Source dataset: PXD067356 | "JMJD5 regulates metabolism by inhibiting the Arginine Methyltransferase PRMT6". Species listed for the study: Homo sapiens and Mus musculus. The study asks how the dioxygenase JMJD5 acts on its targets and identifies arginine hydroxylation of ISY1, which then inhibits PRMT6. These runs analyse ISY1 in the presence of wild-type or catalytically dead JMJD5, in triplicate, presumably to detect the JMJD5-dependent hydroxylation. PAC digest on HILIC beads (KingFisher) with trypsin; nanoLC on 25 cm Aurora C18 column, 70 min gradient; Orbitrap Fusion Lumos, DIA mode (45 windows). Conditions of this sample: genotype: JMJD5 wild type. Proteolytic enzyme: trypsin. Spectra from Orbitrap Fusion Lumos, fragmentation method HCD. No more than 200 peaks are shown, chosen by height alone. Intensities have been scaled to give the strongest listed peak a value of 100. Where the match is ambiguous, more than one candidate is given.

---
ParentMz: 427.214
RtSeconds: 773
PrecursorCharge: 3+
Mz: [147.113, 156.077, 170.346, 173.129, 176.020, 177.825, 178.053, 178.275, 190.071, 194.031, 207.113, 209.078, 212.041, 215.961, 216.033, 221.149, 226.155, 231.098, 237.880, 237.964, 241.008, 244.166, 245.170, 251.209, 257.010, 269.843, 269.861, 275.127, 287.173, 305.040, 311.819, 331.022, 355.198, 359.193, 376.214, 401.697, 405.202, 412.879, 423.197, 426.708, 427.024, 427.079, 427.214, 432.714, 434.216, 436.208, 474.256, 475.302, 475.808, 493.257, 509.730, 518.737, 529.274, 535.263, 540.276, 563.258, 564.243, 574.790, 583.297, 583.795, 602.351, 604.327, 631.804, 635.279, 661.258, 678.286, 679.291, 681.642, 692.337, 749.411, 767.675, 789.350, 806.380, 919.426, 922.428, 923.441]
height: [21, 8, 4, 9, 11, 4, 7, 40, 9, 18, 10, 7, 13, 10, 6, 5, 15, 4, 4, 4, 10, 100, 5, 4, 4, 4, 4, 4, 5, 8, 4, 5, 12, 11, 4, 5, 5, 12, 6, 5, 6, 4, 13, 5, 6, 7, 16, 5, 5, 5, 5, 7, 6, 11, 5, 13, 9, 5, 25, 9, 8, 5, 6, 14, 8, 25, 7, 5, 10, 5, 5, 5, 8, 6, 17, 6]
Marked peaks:
  147.113 y1
  244.166 y2
  474.256 y4
  602.351 y5
  359.193 y6²⁺
  583.297 y9²⁺
  434.216 b3
  563.258 b4
  678.286 b5
  806.380 b6
  518.737 b8²⁺
  226.155 y2-H2O
  355.198 y3-H2O
  493.257 y8-NH3²⁺
  661.258 b5-NH3
  789.350 b6-NH3
  509.730 b8-H2O²⁺
  535.263 a4
  427.214 p³⁺
  231.098 int. TE
  529.274 int. REDK
  564.243 int. YRED
  245.170 y2 isotope
  583.795 y9²⁺ isotope
  679.291 b5 isotope
Ranking:
#1 [Carbamyl]-AYREDKTEPK [fairly high]
Modifications: carbamylation on the N-terminus
Theoretical neutral mass: 1278.6204 Da
Intensity explained: 48%
Bonds covered: 7 of 9